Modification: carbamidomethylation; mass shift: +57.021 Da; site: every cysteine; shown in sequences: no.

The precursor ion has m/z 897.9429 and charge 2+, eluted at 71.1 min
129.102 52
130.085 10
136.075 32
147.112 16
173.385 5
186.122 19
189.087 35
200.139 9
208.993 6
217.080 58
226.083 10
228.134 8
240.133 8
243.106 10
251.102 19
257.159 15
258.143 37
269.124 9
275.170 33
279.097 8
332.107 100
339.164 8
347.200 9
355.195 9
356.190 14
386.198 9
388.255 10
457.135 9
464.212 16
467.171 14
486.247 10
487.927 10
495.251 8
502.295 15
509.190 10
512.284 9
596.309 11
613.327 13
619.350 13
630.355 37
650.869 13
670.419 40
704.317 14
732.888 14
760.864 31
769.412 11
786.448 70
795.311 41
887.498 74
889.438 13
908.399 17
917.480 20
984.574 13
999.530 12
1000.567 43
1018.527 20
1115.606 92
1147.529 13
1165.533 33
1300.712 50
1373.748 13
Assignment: SEDYGKDLTGVQNLQK (prob. 0.99)
Theoretical neutral mass: 1793.8796 Da; Matched intensity: 78%; Bonds covered: 12 of 15; Protein: SPTA (MEDL_68691, A0A8S3VJJ1); Location: 737-752; Precursor neutral mass: 1793.871 Da; Order taken from the database: S1-E2, G5-K6, G10-V11
Fragment annotation: 332.107 b3, 1115.606 y10, 887.498 y8, 786.448 y7, 217.080 b2, 129.102 y1-H2O, 1300.712 y12, 1000.567 y9, 795.311 b7, 630.355 y5, 258.143 y2-NH3, 189.087 a2, 1165.533 b11, 275.170 y2, 136.075 immonium Y, 760.864 b14++, 186.122 internal GK, 251.102 internal DY-CO, 908.399 b8, 147.112 y1, 464.212 internal DYGK, 502.295 y4, 257.159 y2-H2O, 704.317 b13++, 356.190 internal QNL, 1147.529 b11-H2O, 889.438 p-NH3++, 650.869 y12++, 613.327 y5-NH3, 769.412 y7-NH3, 130.085 y1-NH3, 388.255 y3, 243.106 internal QN, 200.139 internal VQ-CO, 279.097 internal DY, 228.134 internal VQ

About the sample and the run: The sample was taken from Mytilus edulis. Enzyme used for proteolysis: trypsin. Analysis was carried out on Q Exactive.